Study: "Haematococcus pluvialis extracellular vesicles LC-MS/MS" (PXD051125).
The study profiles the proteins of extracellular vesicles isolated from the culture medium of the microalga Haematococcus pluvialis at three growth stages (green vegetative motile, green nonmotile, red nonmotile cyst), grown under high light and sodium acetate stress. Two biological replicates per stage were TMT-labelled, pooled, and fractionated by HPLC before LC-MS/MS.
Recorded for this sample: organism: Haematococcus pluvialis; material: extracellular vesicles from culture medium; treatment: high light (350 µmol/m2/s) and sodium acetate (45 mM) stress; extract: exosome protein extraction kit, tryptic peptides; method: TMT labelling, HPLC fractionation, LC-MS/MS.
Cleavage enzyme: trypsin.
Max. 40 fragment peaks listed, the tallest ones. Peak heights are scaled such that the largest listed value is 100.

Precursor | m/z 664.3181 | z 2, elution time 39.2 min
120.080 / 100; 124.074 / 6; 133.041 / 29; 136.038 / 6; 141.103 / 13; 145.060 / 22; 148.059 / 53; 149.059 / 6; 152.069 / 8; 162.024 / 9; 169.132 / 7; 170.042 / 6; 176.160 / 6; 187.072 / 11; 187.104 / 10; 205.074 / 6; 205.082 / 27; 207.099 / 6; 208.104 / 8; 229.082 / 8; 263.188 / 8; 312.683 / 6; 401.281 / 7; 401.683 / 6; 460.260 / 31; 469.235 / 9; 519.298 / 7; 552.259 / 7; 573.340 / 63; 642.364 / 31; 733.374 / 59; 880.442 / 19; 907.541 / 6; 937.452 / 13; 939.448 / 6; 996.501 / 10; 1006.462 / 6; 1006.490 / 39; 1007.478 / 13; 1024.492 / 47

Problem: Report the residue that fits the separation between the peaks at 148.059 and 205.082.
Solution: gap=57.023; residue=glycine (G); residue mass=57.021

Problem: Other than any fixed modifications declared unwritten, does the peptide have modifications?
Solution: Yes, it is modified: a TMT 6/10/11-plex tag on the N-terminus and carbamidomethylation on C4.

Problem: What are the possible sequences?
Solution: [TMT6plex]-TEIC[Carbamidomethyl]FGSVGE
ID confidence: confident

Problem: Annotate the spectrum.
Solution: [(120.080, "imm. F"), (133.041, "imm. C(cam)"), (145.060, "int GS"), (148.059, "y1"), (187.072, "y2-H2O"), (205.082, "y2"), (460.260, "b2"), (573.340, "b3"), (733.374, "b4"), (880.442, "b5"), (937.452, "b6"), (996.501, "a7"), (1006.490, "b7-H2O"), (1024.492, "b7")]

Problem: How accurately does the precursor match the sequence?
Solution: Since the calculated m/z is 664.3237, the error works out to -8.4 ppm.

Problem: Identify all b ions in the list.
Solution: b2, b3, b4, b5, b6 and b7.

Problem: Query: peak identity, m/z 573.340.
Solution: m/z 573.340 is identified as b3, representing the first 3 residues (TEI), charge 1+.